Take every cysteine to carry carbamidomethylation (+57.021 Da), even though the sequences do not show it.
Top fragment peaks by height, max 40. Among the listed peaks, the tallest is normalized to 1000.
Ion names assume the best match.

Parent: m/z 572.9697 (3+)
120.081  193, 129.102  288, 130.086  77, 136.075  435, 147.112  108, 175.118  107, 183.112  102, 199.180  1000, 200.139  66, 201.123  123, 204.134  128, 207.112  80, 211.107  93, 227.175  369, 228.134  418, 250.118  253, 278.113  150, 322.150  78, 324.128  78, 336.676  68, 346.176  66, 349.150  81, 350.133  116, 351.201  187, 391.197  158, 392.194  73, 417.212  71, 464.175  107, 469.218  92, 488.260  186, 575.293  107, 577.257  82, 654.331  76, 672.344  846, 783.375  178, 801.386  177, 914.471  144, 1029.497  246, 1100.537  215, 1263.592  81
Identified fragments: 147.112 [y1 +K], 204.134 [y2 +G], 351.201 [y3 +F], 488.260 [y4 +H], 575.293 [y5 +S], 672.344 [y6 +P], 336.676 [y6^2+], 801.386 [y7 +E], 914.471 [y8 +I], 1029.497 [y9 +D], 1100.537 [y10 +A], 1263.592 [y11 +Y], 227.175 [b2 +LI], 129.102 [y1-H2O], 130.086 [y1-NH3], 654.331 [y6-H2O], 783.375 [y7-H2O], 392.194 [y7-H2O^2+], 199.180 [a2], 200.139 [internal-LN-CO], 228.134 [internal-LN], 250.118 [internal-NY-CO], 278.113 [internal-NY], 322.150 [internal-PSH], 349.150 [internal-NYA], 350.133 [internal-YAD], 391.197 [internal-LNY], 464.175 [internal-NYAD], 469.218 [internal-PSHF], 120.081 [imm F], 136.075 [imm Y]
Potential peptides:
- LILNYADIEPSHFGK (99%)
Precursor error: -0.6 ppm; Share of listed intensity explained: 89%; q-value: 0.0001; Measured neutral mass: 1715.887 Da; Order not shown by the fragments: L3-N4

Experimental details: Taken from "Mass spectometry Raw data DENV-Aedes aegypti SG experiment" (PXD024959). Species listed for the study: Aedes aegypti and Dengue virus. The study looks for Aedes aegypti salivary gland proteins that bind dengue virus particles. Sucrose-purified DENV2 virions were incubated with or without salivary gland extract, re-purified on a sucrose gradient and analysed by LC-MS/MS in three biological replicates. Candidate binders were then tested by RNAi in cells and mosquitoes. Peptides were generated by digestion with trypsin.